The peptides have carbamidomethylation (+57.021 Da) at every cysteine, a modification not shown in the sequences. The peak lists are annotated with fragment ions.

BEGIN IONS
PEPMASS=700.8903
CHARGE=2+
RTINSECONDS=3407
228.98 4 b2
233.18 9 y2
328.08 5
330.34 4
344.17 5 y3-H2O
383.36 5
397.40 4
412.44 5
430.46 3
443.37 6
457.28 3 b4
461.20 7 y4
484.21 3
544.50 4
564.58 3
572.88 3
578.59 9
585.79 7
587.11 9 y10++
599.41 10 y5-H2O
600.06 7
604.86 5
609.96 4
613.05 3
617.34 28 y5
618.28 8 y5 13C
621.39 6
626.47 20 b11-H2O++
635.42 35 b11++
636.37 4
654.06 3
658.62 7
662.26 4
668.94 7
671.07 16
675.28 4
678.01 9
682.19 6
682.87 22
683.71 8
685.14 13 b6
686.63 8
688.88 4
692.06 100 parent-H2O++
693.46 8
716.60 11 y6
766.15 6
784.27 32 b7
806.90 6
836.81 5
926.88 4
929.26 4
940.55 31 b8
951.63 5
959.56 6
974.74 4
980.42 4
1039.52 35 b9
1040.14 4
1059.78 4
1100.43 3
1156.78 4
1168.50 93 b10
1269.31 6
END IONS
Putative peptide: DILDDLVRVETL (confidence 0.99)
Modified residues: none | Error: +7.3 ppm | Explained intensity: 63% | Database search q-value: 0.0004 | Specificity: one end was not made by the enzyme | Residues whose order the peaks leave open: D1-I2, L3-D4, D5-L6

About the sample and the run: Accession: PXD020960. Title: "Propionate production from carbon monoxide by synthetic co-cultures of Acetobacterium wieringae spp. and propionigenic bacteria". Organisms in this study: Acetobacterium wieringae and Anaerotignum neopropionicum DSM 3847. The sample: strain: Acetobacterium wieringae strain JM + Anaerotignum neopropionicum DSM 3847; material: cell pellet; treatment: carbon monoxide with 20 mM acetate; medium: basal medium with 1 mM formate, 0.1 g/L yeast extract, 20 mM acetate, CO/N2/CO2 (50:30:20) headspace; time: day 15; extract: SDS lysate, in-gel trypsin digest; fraction: gel slice 2. The digestion used trypsin. The mass spectrometer used was LTQ Orbitrap, with CID as the fragmentation method. MS2 resolution: low (0.5 m/z tolerance).